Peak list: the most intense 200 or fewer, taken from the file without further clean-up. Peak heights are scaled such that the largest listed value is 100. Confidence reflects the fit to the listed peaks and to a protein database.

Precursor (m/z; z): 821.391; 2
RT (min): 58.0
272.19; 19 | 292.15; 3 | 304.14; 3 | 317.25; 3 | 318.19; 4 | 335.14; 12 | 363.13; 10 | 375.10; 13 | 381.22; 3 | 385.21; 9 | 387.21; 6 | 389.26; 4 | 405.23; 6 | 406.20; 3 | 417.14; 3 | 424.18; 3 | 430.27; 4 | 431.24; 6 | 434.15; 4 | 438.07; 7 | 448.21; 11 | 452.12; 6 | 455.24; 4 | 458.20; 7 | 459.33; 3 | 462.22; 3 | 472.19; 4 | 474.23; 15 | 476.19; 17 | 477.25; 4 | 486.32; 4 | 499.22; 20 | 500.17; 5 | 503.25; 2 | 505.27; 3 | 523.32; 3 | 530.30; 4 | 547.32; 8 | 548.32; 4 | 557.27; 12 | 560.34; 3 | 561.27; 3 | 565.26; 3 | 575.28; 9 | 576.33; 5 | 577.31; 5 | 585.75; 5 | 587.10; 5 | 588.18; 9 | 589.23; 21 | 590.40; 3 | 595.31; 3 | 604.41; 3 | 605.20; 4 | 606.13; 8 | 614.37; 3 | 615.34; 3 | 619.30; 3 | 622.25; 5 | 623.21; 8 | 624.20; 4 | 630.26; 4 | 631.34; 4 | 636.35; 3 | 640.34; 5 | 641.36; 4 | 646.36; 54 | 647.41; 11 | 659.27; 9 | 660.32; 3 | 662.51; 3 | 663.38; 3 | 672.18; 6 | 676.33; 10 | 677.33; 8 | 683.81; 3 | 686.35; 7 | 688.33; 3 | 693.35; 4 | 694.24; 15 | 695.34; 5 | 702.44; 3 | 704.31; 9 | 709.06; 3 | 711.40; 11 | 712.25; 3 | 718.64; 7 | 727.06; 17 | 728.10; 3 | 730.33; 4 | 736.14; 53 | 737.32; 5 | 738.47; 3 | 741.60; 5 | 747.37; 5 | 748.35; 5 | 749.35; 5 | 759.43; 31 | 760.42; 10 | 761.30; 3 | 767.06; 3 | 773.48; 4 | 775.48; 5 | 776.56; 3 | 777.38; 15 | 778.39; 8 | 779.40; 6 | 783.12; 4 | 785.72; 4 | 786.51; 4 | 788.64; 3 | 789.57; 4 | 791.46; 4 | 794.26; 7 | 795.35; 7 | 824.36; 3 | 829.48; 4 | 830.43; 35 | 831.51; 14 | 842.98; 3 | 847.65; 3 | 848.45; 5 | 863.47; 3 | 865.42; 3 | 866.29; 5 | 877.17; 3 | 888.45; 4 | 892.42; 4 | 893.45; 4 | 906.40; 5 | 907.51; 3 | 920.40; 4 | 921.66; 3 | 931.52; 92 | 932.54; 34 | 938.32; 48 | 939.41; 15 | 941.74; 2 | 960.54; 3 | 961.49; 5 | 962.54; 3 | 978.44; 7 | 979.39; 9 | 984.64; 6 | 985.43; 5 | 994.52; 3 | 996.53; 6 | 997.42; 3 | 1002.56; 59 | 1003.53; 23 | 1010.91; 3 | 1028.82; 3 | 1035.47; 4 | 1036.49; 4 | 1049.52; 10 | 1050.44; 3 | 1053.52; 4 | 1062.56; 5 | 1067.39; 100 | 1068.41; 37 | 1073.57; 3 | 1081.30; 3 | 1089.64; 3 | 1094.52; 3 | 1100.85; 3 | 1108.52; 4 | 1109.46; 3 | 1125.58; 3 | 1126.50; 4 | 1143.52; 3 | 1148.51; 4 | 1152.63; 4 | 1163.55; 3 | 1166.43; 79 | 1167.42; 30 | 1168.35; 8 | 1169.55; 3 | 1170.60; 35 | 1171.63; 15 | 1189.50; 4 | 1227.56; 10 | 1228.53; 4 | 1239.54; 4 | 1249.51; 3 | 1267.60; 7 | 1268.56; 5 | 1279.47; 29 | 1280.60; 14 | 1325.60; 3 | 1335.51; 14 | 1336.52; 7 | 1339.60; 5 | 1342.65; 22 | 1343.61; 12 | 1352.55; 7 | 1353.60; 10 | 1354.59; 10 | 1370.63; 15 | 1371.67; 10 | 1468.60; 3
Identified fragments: 304.14 is y2; 375.10 is y3; 474.23 is y4; 589.23 is y5; 736.14 is y6; 938.32 is y8; 1067.39 is y9; 1166.43 is y10; 1279.47 is y11; 363.13 is b4; 476.19 is b5; 575.28 is b6; 704.31 is b7; 906.40 is b9; 1267.60 is b12; 458.20 is b5-H2O; 557.27 is b6-H2O; 1249.51 is b12-H2O; 335.14 is a4; 448.21 is a5; 676.33 is a7; 459.33 is b5-H2O isotope; 477.25 is b5 isotope; 576.33 is b6 isotope; 590.40 is y5 isotope; 737.32 is y6 isotope; 907.51 is b9 isotope; 939.41 is y8 isotope; 1068.41 is y9 isotope; 1167.42 is y10 isotope; 1268.56 is b12 isotope; 1280.60 is y11 isotope
Likeliest peptide: ASGFIVEDSFDVAER
Est. probability: 99%
Other candidates: none
Molecular formula: C72H108N18O26 | Intensity explained: 33% | Bonds covered: 9 of 14 | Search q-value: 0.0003 | Protein match: Methyltransferase (TCDM_08293, V5D8K9) | Species: Trypanosoma cruzi | Residues whose order the peaks leave open: A1-F4, D8-S9, E14-R15

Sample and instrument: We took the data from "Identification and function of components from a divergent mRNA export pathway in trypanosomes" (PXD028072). Taxonomy: Trypanosoma cruzi Dm28c. Experimental condition: strain: Dm28c; genotype: wild type. The digesting enzyme was trypsin. The instrument in this experiment was LTQ Orbitrap XL ETD. Fragment m/z values are accurate only to about 0.5.